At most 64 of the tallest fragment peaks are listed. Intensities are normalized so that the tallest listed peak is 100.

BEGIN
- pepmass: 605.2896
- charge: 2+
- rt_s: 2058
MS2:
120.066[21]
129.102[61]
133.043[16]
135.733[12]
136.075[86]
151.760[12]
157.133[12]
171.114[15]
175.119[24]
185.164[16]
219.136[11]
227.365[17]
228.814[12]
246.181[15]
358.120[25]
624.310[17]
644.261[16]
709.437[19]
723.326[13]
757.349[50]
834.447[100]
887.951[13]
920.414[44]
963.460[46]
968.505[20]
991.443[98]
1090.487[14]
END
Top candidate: NDREELYAVT
Posterior probability: 0.99
Mods: none; Monoisotopic mass: 1208.5673 Da; Bonds covered: 5 of 9; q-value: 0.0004; Taxon: Homo sapiens; Residues whose order the peaks leave open: N1-E5
Annotated peaks: 991.443 is b8, 136.075 is immonium Y, 757.349 is b6, 963.460 is a8, 920.414 is b7, 120.066 is y1, 644.261 is b5, 171.114 is AV internal, 219.136 is y2

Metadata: Material from Homo sapiens was analysed. Experimental condition: strain: ARPE-19; material: late endosomes; genotype: wild type. Enzymatic digestion was performed using trypsin. MS instrument: Q Exactive HF.